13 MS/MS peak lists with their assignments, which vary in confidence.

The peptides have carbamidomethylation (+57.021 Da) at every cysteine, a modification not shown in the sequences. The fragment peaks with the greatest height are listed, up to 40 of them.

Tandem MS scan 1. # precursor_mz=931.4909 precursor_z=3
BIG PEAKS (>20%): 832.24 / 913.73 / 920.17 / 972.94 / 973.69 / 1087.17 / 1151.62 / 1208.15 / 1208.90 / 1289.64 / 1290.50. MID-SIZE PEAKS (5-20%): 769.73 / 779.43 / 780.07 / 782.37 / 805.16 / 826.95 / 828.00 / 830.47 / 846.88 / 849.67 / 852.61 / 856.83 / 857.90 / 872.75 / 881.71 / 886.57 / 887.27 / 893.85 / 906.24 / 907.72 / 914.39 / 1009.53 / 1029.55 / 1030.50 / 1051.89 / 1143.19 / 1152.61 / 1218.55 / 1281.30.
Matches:
1. SQYLEDIATLTGGTVVKDEVGLQLDK (90%)
Monoisotopic mass: 2791.4491 Da
Bonds covered: 6 of 25
Fragment matches: 779.43 y15++, 886.57 y17++, 972.94 y19++, 1029.55 y20++, 1208.15 y23++, 1218.55 b11-NH3+, 1289.64 y24++

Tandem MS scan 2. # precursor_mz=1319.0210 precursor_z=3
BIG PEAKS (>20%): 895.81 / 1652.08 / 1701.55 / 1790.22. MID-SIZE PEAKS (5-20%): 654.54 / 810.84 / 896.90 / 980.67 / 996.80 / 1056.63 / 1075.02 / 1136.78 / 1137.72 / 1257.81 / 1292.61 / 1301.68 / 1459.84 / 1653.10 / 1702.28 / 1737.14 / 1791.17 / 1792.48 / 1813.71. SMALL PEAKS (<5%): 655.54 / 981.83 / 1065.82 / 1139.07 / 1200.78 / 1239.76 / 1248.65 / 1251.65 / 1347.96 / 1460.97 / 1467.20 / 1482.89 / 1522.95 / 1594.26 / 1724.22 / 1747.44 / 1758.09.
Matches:
1. DGVIVAPPLVTETTQVEEDTAPPEDLELWGVPLLPSK (60%)
Fragment matches: 654.54 y6+, 655.54 y6+ M+1, 810.84 y8+, 895.81 y16++, 996.80 y9+, 1075.02 b21-H2O++, 1467.20 y13+, 1790.22 y16+, 1791.17 y16+ M+1

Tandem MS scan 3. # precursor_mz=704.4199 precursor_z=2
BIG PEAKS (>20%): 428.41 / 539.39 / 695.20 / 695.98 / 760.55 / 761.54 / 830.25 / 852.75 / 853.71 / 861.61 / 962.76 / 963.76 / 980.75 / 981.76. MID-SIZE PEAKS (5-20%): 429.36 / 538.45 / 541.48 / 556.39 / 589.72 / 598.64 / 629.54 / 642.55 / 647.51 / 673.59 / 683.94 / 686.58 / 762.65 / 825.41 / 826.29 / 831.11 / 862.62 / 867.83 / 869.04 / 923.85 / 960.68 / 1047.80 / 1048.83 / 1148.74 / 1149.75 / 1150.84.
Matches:
1. VLNTGAPITIPVGR (99%)
Monoisotopic mass: 1406.8245 Da
Bonds covered: 6 of 13
Fragment matches: 428.41 y4+ or b4+, 538.45 b6-H2O+, 539.39 b6-NH3+, 541.48 y5+, 556.39 b6+, 589.72 y12-H2O++, 598.64 y12++, 642.55 y6+, 695.20 parent-H2O++, 852.75 y8+, 853.71 y8+ M+1, 867.83 b9+, 923.85 y9+, 962.76 y10-H2O+ or b10-H2O+, 980.75 y10+, 981.76 y10+ M+1

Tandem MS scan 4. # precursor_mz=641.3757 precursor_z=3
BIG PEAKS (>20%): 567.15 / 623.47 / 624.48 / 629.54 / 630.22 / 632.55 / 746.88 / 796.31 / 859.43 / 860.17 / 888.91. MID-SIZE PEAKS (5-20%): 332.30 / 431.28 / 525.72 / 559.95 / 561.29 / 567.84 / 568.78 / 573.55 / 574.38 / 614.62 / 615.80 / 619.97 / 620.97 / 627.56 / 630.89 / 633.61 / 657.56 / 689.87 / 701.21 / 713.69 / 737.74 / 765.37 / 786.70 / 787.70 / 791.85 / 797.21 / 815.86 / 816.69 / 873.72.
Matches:
1. TLRPLPLGNSSELLVGQK (90%)
Monoisotopic mass: 1921.0997 Da
Bonds covered: 8 of 17
Source protein: PDZ domain-containing protein (SELMODRAFT_149210, D8RRH5)
Location: 129-146
Species: Selaginella moellendorffii
Fragment matches: 332.30 y3+, 431.28 y4+, 525.72 b10++, 559.95 b11-H2O++, 657.56 y6+, 689.87 b13++, 737.74 b14-H2O++, 746.88 b14++, 786.70 y7+, 791.85 b7+, 796.31 b15++, 815.86 b16-H2O++, 873.72 y8+, 888.91 b17++

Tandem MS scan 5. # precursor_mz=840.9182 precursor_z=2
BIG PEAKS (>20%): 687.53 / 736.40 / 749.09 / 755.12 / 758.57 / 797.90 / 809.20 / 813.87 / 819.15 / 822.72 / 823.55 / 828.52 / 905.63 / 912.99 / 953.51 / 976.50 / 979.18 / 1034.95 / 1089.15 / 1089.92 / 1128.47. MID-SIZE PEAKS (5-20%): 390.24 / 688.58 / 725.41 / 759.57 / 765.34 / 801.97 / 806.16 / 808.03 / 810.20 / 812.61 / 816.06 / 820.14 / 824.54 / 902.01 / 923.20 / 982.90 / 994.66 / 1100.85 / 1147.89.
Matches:
1. EGTVM(ox)LEFAPSISQR (90%)
Monoisotopic mass: 1679.8189 Da
Bonds covered: 5 of 14
Source protein: Uncharacterized protein (SELMODRAFT_117665, D8R3J9)
Location: 67-81
Species: Selaginella moellendorffii
Fragment matches: 390.24 y3+, 687.53 y6+, 688.58 y6+ M+1, 758.57 y7+, 759.57 y7+ M+1, 905.63 y8+, 976.50 b9-H2O+, 994.66 b9+, 1147.89 y10+

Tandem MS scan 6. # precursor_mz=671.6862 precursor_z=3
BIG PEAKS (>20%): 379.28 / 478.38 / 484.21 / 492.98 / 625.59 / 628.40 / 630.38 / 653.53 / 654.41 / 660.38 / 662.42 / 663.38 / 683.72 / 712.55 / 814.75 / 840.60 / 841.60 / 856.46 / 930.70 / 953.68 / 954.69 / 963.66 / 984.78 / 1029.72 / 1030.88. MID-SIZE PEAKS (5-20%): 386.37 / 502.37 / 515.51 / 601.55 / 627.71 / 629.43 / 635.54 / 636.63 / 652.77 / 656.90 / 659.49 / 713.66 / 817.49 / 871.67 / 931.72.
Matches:
1. NPVLTEYLVQDLNQNPR (90%)
Monoisotopic mass: 2012.0327 Da
Bonds covered: 7 of 16
Fragment matches: 386.37 y3+, 492.98 y8++, 515.51 b9++, 628.40 y5+, 814.75 b14++, 817.49 b7+, 856.46 y7+, 871.67 b15++, 930.70 b8+, 931.72 b8+ M+1, 984.78 y8+, 1029.72 b9+, 1030.88 b9+ M+1

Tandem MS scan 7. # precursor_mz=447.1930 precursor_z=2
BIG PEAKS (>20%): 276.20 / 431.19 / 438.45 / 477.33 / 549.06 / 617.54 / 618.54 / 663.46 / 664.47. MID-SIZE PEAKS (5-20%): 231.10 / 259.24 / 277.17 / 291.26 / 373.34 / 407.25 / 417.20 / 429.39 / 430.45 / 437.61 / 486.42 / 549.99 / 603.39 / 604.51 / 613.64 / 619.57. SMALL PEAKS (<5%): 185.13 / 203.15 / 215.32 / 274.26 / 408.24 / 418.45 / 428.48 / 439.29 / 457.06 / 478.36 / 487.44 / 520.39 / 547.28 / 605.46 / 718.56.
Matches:
1. DDWWGSK (80%)
Fragment matches: 203.15 a2+, 231.10 b2+, 274.26 y3-NH3+, 291.26 y3+, 417.20 b3+, 438.45 parent-H2O++, 477.33 y4+, 478.36 y4+ M+1, 603.39 b4+, 663.46 y5+, 664.47 y5+ M+1

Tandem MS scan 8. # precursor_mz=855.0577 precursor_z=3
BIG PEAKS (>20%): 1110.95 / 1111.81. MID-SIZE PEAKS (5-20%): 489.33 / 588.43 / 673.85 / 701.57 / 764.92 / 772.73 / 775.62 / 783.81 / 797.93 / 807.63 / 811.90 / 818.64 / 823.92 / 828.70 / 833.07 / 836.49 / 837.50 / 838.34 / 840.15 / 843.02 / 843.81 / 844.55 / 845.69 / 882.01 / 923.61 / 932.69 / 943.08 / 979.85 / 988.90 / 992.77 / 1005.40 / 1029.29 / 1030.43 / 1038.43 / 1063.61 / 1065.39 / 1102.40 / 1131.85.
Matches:
1. NTQPNPTFHNFGDDNYLVADQR (60%)
Fragment matches: 489.33 y4+, 588.43 y5+, 701.57 y6+, 988.90 b17++, 1005.40 y17++, 1038.43 b18++, 1110.95 y19++

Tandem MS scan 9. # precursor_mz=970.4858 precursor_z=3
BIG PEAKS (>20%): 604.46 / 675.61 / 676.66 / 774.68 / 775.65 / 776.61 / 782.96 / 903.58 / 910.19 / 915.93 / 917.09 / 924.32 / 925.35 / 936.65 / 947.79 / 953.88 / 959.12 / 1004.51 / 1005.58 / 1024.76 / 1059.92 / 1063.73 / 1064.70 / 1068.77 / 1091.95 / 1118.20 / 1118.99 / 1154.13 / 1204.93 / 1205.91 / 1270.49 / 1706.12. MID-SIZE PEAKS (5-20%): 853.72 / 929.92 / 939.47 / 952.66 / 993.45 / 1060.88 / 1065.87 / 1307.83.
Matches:
1. VAEALEYGMVGWNEGVISTEVAPFGGVK (90%)
Monoisotopic mass: 2908.4317 Da
Bonds covered: 10 of 27
Fragment matches: 604.46 y6+, 675.61 y7+, 676.66 y7+ M+1, 774.68 y8+, 776.61 b7+, 853.72 b16++, 903.58 y9+, 910.19 b17++, 924.32 y18++, 936.65 a9+, 953.88 b18++, 1059.92 b20-H2O++, 1063.73 b10+, 1064.70 b10+ M+1, 1068.77 b20++, 1091.95 y11+, 1118.20 b21++, 1204.93 y12+, 1205.91 y12+ M+1, 1270.49 y24++, 1706.12 b16+

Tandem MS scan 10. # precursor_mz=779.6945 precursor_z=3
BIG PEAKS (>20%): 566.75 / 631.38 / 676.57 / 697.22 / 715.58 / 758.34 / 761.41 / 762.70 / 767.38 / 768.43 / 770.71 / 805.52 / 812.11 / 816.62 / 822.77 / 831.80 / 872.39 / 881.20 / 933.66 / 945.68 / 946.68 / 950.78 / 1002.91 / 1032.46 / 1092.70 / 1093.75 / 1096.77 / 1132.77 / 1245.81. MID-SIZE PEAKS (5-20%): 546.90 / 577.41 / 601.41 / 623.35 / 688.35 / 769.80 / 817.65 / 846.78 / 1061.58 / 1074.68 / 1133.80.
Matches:
1. GFENEVEGAQALFETNYYGAK (99%)
Monoisotopic mass: 2336.0597 Da
Bonds covered: 13 of 20
Fragment matches: 546.90 y9++, 577.41 b5+, 601.41 y5+, 676.57 b6+, 697.22 b13++, 715.58 y6+, 761.41 b14++, 805.52 b7+, 812.11 b15++, 816.62 y7+, 817.65 y7+ M+1, 831.80 y15++, 881.20 y16++, 933.66 b9+, 945.68 y8+, 946.68 y8+ M+1, 950.78 b17++, 1002.91 y18++, 1061.58 b10+, 1074.68 y9-H2O+, 1092.70 y9+, 1093.75 y9+ M+1, 1132.77 b11+, 1133.80 b11+ M+1, 1245.81 b12+

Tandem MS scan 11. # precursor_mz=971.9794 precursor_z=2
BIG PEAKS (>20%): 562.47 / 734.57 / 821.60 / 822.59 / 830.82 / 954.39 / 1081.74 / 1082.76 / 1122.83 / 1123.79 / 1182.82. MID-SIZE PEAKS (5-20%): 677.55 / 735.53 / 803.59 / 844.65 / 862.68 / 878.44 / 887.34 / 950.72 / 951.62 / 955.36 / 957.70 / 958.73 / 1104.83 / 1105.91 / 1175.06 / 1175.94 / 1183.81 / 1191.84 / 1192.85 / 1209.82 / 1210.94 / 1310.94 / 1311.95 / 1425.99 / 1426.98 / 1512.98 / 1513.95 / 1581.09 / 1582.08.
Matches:
1. GLLFSDQTLFSGDQASTR (99%)
Monoisotopic mass: 1941.9432 Da
Bonds covered: 12 of 17
Fragment matches: 562.47 y5+, 677.55 y6+, 734.57 y7+, 735.53 y7+ M+1, 803.59 y8-H2O+, 821.60 y8+, 822.59 y8+ M+1, 830.82 y15++, 844.65 b8-H2O+, 862.68 b8+, 887.34 y16++, 950.72 y9-H2O+, 957.70 b9-H2O+, 1081.74 y10+, 1082.76 y10+ M+1, 1104.83 b10-H2O+, 1105.91 b10-H2O+ M+1, 1122.83 b10+, 1123.79 b10+ M+1, 1182.82 y11+, 1183.81 y11+ M+1, 1191.84 b11-H2O+, 1209.82 b11+, 1210.94 b11+ M+1, 1310.94 y12+, 1311.95 y12+ M+1, 1425.99 y13+, 1426.98 y13+ M+1, 1512.98 y14+, 1513.95 y14+ M+1, 1581.09 b15+, 1582.08 b15+ M+1

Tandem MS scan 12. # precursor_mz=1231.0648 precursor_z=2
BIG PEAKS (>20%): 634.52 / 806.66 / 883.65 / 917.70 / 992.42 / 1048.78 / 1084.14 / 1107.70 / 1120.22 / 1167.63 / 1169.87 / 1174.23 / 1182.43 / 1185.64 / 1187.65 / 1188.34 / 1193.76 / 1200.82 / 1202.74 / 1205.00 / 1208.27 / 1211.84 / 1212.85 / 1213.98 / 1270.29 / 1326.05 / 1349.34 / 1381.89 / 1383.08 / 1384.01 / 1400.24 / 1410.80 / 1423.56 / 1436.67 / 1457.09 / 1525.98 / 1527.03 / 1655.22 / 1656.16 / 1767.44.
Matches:
1. QDISSFEEGSGIYNQGDAAGFIR (90%)
Monoisotopic mass: 2460.1193 Da
Bonds covered: 6 of 22
Fragment matches: 634.52 y6+, 806.66 y8+, 883.65 y17-H2O++, 1048.78 y10+, 1211.84 y11+, 1212.85 y11+ M+1, 1381.89 y13+, 1525.98 y15+, 1527.03 y15+ M+1

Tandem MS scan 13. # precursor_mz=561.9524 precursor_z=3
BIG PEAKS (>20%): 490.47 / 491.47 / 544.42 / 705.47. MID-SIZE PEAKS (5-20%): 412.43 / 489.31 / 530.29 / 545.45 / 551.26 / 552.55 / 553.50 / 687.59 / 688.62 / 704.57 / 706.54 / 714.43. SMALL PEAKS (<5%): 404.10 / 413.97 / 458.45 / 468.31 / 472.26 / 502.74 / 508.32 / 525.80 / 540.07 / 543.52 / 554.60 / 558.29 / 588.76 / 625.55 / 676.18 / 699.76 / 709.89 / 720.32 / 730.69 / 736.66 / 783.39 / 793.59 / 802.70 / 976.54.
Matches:
1. YLDVTIPVFM(ox)GADAR (90%)
Monoisotopic mass: 1682.8338 Da
Bonds covered: 5 of 14
Fragment matches: 472.26 y5-NH3+, 489.31 y5+, 490.47 y9++, 687.59 b6-H2O+, 688.62 b6-H2O+ M+1, 704.57 y13++, 705.47 b6+, 706.54 b6+ M+1, 783.39 y7+, 802.70 b7+

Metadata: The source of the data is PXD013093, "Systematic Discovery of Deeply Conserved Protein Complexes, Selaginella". The sample material stems from Selaginella moellendorffii. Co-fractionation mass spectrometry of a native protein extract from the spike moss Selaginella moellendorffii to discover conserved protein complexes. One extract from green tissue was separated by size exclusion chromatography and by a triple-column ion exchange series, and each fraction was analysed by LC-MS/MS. The digest was prepared with trypsin. The data come from Orbitrap Fusion Lumos. Fragments were measured at unit resolution, so match them within 0.5 m/z.